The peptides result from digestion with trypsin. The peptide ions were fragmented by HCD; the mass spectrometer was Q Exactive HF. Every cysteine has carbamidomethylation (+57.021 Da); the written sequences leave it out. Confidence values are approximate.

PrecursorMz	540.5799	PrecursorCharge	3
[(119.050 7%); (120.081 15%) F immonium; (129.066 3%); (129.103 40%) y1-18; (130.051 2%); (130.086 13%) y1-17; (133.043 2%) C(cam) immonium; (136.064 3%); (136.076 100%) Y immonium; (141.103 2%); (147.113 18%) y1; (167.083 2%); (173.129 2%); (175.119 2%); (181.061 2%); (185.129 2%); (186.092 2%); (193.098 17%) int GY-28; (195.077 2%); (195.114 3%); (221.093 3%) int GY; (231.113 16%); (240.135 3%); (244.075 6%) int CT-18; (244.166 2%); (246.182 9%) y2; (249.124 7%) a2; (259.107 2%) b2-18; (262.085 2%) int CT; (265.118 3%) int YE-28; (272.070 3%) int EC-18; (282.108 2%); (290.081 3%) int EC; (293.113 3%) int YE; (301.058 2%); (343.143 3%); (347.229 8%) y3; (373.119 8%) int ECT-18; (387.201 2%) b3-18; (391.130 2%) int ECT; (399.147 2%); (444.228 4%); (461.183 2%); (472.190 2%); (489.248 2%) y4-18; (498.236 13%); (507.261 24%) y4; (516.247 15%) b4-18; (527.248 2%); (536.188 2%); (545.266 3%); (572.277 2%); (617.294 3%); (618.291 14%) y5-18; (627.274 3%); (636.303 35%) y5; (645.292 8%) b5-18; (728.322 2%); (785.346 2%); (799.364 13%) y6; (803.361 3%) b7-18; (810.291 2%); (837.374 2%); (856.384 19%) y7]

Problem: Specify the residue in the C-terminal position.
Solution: That is lysine (K).

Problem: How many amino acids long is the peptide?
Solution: It contains 13 residues.

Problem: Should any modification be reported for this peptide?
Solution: No, none.

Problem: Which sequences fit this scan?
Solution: EFKEETGYECTVK - 0.99

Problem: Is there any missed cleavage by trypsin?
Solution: Cleavage did not occur after K3; the total is 1.

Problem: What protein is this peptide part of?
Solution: Nudix hydrolase domain-containing protein (SMACR_08825, A0A8S8ZEF6), residues 177 to 189.

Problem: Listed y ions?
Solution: y1, y2, y3, y4, y5, y6 and y7.

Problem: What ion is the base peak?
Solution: The peak at m/z 136.076 is the ion Y immonium, which here means the immonium ion of tyrosine.